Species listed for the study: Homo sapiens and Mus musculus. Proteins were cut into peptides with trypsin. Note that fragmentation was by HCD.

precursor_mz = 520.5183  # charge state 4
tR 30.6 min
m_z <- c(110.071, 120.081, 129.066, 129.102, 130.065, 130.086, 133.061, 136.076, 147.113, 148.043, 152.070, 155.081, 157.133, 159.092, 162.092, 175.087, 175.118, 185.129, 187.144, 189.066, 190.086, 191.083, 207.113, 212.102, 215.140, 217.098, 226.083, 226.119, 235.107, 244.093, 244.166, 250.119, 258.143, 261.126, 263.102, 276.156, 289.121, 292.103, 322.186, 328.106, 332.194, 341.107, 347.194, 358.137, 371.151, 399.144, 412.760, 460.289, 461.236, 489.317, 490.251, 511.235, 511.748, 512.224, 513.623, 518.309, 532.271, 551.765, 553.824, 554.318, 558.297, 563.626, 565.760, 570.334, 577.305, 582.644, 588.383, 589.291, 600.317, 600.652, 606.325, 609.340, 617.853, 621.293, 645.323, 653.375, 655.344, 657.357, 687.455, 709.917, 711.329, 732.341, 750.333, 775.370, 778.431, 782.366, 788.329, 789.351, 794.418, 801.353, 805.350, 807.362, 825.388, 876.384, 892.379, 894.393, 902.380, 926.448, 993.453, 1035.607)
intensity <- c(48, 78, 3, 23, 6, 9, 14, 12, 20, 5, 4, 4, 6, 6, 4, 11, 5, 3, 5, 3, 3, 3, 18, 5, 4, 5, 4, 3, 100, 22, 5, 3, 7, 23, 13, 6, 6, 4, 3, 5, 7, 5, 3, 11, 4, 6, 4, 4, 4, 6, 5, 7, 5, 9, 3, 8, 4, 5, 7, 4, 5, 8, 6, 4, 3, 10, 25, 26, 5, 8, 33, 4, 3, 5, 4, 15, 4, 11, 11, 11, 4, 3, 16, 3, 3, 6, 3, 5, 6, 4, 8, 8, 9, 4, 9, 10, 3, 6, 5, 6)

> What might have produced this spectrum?
DFASCHLAQAPNHVVVSRK
Confidence: 0.99
Other possibilities: -

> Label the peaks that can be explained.
235.107 → a2
120.081 → imm F
110.071 → imm H
606.325 → y17^3
588.383 → y5
129.102 → y1-H2O
147.113 → y1
653.375 → y12^2
263.102 → b2
687.455 → y6
709.917 → y13^2
582.644 → y16^3
130.086 → y1-NH3
518.309 → y9^2
553.824 → y10^2
157.133 → LA-CO internal
489.317 → y4
1035.607 → y9
399.144 → ASCH internal
212.102 → PN internal
328.106 → SCH internal
412.760 → y7^2
609.340 → y11-NH3^2
655.344 → y18^3
322.186 → HLA internal
185.129 → LA internal
778.431 → y14^2
617.853 → y11^2

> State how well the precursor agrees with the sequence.
A theoretical m/z of 520.5193 puts the error at -1.9 ppm.

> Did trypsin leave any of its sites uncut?
The chain stayed uncut after R18, which makes 1.

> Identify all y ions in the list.
y1, y4, y5, y6, y7, y9, y10, y11, y12, y13, y14, y16, y17 and y18.

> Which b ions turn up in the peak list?
b2.